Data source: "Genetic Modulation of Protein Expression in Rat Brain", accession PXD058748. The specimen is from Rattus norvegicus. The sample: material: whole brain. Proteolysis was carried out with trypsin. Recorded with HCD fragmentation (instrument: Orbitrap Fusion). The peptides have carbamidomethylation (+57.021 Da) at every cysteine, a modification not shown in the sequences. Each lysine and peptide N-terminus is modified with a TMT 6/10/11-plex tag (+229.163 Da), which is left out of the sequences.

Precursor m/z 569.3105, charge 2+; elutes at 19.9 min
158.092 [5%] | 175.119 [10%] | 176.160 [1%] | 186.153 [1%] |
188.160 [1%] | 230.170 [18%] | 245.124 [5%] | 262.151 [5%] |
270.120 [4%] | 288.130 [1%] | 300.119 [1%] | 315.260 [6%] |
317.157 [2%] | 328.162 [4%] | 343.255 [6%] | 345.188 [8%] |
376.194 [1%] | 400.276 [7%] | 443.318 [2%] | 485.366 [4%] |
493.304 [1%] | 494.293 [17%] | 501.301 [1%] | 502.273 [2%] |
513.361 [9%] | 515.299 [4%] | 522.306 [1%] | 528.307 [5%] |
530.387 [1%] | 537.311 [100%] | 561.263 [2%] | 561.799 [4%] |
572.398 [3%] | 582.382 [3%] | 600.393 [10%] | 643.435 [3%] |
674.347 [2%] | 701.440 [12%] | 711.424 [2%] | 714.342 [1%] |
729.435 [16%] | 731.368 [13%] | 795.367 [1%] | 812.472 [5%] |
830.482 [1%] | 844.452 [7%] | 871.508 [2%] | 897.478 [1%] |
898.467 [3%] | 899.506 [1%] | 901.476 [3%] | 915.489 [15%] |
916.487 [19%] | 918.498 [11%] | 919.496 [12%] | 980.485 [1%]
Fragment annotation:
  175.119 y1 +R
  262.151 y2 +S
  795.367 y7
  343.255 b1 +L
  400.276 b2 +G
  513.361 b3 +L
  600.393 b4 +S
  729.435 b5 +E
  158.092 y1-NH3
  245.124 y2-NH3
  345.188 y3-CH4SO
  561.263 y5-CH4SO
  674.347 y6-CH4SO
  731.368 y7-CH4SO
  582.382 b4-H2O
  711.424 b5-H2O
  812.472 b6-CH4SO
  899.506 b7-CH4SO
  315.260 a1
  485.366 a3
  572.398 a4
  701.440 a5
  537.311 parent-CH4SO²⁺
  230.170 tag ion
Shortlist:
#1 LGLSEM(ox)SR | very high, 99%
Monoisotopic mass: 1136.6062 Da | Share of listed intensity explained: 66% | Backbone bonds with an ion: 7 of 7 | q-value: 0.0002 | Protein match: Calretinin (Calb2, P47728) | Position in protein: 171-178 | Taxon: Rattus norvegicus | Neutral mass: 1136.606 Da | Residues the ladder does not order: none